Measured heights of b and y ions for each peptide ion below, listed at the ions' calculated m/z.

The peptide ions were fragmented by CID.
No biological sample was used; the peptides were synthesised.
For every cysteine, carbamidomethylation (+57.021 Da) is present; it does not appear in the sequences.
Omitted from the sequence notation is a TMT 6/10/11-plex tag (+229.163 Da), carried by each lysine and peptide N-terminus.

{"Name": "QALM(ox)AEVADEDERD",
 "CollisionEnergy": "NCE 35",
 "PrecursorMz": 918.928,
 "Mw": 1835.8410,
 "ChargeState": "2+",
 "mz_values": [358.229,419.188,429.266,542.350,663.258,849.322,852.409,889.465,948.391,988.534,1059.571,1148.470,1174.598,1418.667],
 "intensity_values": [14,100,29,29,71,14,57,29,29,14,14,14,57,57],
 "annotation": ["b1","y3","b2","b3","y5","y7","b13++","b6","y8","b7","b8","y10","b9","b11"]}

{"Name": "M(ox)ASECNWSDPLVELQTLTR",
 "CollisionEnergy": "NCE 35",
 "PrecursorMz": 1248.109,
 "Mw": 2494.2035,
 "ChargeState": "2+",
 "mz_values": [490.298,618.357,664.317,731.441,824.348,860.484,938.391,959.552,1060.010,1072.636,1124.470,1169.689,1211.502,1284.716,1326.529,1371.748,1536.666,1557.827,1635.734,1671.870,1764.777,1831.901],
 "intensity_values": [2,2,1,7,1,9,3,4,4,1,4,100,4,6,52,8,1,3,4,2,3,4],
 "annotation": ["y4","y5","b4","y6","b5","y7","b6","y8","y18++","y9","b7","y10","b8","y11","b9","y12","b11","y13","b12","y14","b13","y15"]}

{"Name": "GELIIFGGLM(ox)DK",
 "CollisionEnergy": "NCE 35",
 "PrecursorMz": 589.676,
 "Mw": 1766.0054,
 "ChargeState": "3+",
 "mz_values": [319.673,376.276,404.725,433.236,491.303,506.770,529.318,563.312,638.338,642.402,676.396,740.918,751.422,755.486,808.444,865.465,902.555,959.576,1012.534,1016.598,1129.682],
 "intensity_values": [34,58,29,55,59,40,3,6,100,13,1,1,6,40,7,19,30,14,4,30,7],
 "annotation": ["y3++","y1","y5++","y6++","y2","y7++","b3","y8++","y3","b4","y10++","y11++","y4","b5","y5","y6","b6","b7","y7","b8","b9"]}

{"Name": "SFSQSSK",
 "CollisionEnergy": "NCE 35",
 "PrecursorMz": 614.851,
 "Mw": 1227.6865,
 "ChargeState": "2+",
 "mz_values": [317.202,376.276,456.753,463.308,464.271,550.340,551.303,678.398,679.361,765.430,766.393,853.425,912.499],
 "intensity_values": [8,17,4,12,12,100,29,8,12,19,10,5,15],
 "annotation": ["b1","y1","y6++","y2","b2","y3","b3","y4","b4","y5","b5","b6","y6"]}

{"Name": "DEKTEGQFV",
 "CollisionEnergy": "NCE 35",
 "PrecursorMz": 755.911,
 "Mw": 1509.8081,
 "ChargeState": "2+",
 "mz_values": [345.197,466.776,474.240,531.298,559.808,623.838,697.372,831.498,932.545,1037.583,1061.588,1118.609,1166.625,1246.668],
 "intensity_values": [11,5,5,40,9,100,35,3,2,6,4,3,9,3],
 "annotation": ["b1","b4++","b2","b5++","b6++","b7++","b8++","b3","b4","y7","b5","b6","y8","b7"]}